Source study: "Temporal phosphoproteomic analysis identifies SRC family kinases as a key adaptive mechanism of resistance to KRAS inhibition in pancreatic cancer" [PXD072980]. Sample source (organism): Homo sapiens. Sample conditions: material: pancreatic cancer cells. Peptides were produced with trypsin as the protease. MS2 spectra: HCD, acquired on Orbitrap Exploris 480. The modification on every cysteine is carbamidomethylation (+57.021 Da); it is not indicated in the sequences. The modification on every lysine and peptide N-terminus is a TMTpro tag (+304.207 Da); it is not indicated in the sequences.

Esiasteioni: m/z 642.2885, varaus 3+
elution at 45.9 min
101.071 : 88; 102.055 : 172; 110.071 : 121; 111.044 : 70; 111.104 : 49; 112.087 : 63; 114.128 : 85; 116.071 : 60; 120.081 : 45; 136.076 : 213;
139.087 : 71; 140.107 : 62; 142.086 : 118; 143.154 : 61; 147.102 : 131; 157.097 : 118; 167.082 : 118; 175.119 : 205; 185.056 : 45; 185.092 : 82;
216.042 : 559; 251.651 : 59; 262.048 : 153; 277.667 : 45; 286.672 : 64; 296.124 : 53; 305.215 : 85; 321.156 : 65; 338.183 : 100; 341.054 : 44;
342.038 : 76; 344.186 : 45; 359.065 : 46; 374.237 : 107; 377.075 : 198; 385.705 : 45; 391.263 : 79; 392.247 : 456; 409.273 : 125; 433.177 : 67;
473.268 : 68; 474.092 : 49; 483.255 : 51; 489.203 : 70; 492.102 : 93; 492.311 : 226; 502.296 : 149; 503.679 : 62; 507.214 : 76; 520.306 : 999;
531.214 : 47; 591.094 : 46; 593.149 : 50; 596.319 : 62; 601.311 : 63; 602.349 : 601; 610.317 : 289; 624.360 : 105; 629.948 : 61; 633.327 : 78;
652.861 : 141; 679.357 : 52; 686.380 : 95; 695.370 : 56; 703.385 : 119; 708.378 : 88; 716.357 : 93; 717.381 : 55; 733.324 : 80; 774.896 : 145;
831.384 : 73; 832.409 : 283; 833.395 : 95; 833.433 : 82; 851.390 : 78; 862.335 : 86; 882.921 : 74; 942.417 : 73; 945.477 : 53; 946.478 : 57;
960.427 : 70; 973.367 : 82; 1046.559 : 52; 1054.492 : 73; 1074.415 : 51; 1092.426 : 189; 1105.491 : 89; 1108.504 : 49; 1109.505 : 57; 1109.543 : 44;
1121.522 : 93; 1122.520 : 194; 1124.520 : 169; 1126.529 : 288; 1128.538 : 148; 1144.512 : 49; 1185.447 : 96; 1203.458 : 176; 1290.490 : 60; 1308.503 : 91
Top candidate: SQPSETERLTDDY[Phospho]
How sure: 99%
Modified residues: phosphorylation on Y13
Calculated monoisotopic mass: 1923.8424 Da
Precursor mass error: +0.7 ppm
Intensity explained: 46%
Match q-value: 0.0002
Protein match: Integrin alpha-3 (ITGA3, P26006)
Taxon: Homo sapiens
Measured neutral mass: 1923.844 Da
Order not shown by the fragments: S4-E5, T6-E7
Ion assignments: 101.07 immonium Q, 102.06 immonium E, 112.09 immonium R-NH3, 136.08 immonium Y, 216.04 immonium Y(ph), 262.05 y_1, 305.22 whole tag, 359.07 y_2-H2O, 377.08 y_2, 392.25 b_1, 474.09 y_3-H2O, 492.10 y_3, 492.31 a_2, 502.30 b_2-H2O, 520.31 b_2, 593.15 y_4, 601.31 b_8-H2O^2+, 610.32 b_8^2+, 686.38 b_4-H2O, 708.38 b_10-H2O^2+, 717.38 b_10^2+, 774.90 b_11^2+, 832.41 b_12^2+, 833.43 b_5, 862.34 y_6, 973.37 y_7-H2O, 1074.42 y_8-H2O, 1092.43 y_8, 1203.46 y_9-H2O, 1290.49 y_10-H2O, 1308.50 y_10